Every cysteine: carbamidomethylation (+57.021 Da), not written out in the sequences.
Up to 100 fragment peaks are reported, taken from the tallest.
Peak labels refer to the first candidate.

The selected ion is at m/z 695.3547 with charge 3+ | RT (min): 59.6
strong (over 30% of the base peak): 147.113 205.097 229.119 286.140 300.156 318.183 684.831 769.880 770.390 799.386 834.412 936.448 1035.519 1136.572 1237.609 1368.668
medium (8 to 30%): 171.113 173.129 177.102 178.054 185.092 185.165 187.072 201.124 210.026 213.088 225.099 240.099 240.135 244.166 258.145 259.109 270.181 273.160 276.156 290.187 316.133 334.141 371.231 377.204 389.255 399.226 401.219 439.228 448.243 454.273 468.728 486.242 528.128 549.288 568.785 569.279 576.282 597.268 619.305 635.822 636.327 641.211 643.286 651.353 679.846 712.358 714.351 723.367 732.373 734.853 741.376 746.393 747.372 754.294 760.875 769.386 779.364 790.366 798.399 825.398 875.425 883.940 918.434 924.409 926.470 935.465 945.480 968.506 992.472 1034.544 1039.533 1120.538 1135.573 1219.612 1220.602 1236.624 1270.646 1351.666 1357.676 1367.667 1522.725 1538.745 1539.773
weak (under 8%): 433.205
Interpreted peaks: y8+ 936.448; y7+ 799.386; b3+ 318.183; y11+ 1237.609; b2+ 205.097; y10+ 1136.572; internal VEG 286.140; y12++ 684.831; y9+ 1035.519; y1+ 147.113; internal VE 229.119; y15++ 834.412; y12+ 1368.668; internal EGL 300.156; y14++ 769.880; y16++ 883.940; y6+ 712.358; y2-H2O+ 258.145; internal TV 201.124; y3+ 377.204; internal GIVE 399.226; y15-H2O++ 825.398; internal EG 187.072; y11++ 619.305; y14-H2O++ 760.875; internal GI 171.113; a2+ 177.102; y13-H2O++ 732.373; y8-H2O+ 918.434; y8++ 468.728; y5+ 549.288; y4+ 448.243; y2+ 276.156; y10++ 568.785; y11-NH3+ 1220.602; y13++ 741.376; a3+ 290.187; y11-H2O+ 1219.612; internal GIV 270.181; internal TV-CO 173.129; internal HS 225.099; y14+ 1538.745; y16-NH3++ 875.425
Peptide candidates:
1) FGIVEGLMTTVHSYTATQ(deam)K (high)
Modifications: deamidation on Q18; Chemical formula: C93H146N22O30S; Matched intensity: 61%; Residues whose order the peaks leave open: F1-G2

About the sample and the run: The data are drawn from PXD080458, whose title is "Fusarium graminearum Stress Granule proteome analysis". The material is from Fusarium graminearum. Sample conditions: extract: stress granule-enriched fraction. Peptides were produced with trypsin as the protease. Recorded on Q Exactive.